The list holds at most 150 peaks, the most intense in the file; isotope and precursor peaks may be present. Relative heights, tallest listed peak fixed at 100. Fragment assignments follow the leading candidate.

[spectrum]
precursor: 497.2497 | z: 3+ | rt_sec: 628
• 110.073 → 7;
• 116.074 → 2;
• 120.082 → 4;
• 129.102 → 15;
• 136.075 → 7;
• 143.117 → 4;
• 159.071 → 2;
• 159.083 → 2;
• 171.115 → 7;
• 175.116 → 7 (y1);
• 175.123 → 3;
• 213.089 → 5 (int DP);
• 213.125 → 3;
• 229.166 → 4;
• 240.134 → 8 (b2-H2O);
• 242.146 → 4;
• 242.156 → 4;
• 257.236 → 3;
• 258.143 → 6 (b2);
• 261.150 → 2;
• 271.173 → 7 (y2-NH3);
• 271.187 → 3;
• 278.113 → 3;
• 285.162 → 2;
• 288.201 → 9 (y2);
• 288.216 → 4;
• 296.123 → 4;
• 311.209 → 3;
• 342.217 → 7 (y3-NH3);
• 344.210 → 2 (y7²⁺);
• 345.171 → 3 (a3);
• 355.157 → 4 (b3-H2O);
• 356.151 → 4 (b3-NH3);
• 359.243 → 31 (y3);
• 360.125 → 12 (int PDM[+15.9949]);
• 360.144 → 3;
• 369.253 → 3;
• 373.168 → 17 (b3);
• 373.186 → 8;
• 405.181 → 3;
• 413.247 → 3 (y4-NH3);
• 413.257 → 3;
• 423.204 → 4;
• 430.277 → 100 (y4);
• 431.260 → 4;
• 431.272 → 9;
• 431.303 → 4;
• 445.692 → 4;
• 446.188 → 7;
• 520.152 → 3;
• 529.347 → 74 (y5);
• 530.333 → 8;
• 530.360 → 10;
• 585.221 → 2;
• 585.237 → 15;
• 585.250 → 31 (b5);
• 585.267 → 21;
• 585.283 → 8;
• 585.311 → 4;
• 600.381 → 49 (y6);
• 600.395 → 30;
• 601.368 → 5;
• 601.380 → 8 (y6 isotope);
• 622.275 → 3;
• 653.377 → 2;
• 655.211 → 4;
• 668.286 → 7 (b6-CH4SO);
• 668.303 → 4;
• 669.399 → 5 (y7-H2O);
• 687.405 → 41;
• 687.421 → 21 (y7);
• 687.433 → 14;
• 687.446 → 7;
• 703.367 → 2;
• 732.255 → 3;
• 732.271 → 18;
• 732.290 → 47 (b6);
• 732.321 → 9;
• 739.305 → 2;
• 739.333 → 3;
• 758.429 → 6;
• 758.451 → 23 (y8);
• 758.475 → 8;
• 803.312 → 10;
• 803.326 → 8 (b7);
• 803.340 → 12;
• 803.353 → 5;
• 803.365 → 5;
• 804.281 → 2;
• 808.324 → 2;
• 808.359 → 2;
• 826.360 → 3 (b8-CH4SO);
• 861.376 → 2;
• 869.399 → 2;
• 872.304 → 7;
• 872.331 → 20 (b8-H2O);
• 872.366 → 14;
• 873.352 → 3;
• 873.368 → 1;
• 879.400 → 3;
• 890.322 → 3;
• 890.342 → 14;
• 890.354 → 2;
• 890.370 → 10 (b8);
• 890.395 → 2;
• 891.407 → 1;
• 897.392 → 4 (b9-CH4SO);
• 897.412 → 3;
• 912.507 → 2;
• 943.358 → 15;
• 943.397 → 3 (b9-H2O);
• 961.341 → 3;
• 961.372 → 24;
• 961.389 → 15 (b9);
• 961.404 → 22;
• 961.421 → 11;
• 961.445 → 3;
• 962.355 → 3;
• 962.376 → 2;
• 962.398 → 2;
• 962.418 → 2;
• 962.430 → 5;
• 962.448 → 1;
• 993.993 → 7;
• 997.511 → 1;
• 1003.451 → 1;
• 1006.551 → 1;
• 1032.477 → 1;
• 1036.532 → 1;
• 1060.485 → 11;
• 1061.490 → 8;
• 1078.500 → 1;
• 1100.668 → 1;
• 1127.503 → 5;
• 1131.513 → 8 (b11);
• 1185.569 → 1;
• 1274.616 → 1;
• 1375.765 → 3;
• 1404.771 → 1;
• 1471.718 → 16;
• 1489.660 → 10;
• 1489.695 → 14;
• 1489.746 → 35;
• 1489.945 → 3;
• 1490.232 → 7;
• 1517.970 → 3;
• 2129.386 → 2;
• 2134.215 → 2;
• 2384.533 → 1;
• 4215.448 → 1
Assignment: KEDPDM[+15.9949]ASAVAAIR
Certainty: 0.99
Mods: oxidation on M6; Elemental formula: C61H104N18O23S; Theoretical neutral mass: 1488.7242 Da; Protein: Translation initiation factor eIF2B subunit alpha (EIF2B1, Q14232); Protein positions: 15-28; Organism: Homo sapiens; Neutral mass: 1488.727 Da

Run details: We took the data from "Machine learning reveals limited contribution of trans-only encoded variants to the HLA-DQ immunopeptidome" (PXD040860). The sample was sourced from Homo sapiens. HLA-DQ affinity purification with SPVL3 antibody from cell pellets, acid elution, offline C18 RP-HPLC fractionation at pH 2 (2-min fractions), with iRT peptides added; nanoLC C18 gradient, TripleTOF 5600, positive mode IDA with CID. Sample details: run type: fraction series; strain: IHW09090; material: HLA-homozygous B lymphoblastoid cells; medium: RPMI with 15% fetal bovine serum and sodium pyruvate; extract: HLA-DQ-bound peptides (SPVL3 antibody affinity eluate); fraction: RP-HPLC fraction 20. No enzymatic digestion preceded the measurement of these peptides. Acquisition instrument: TripleTOF 5600.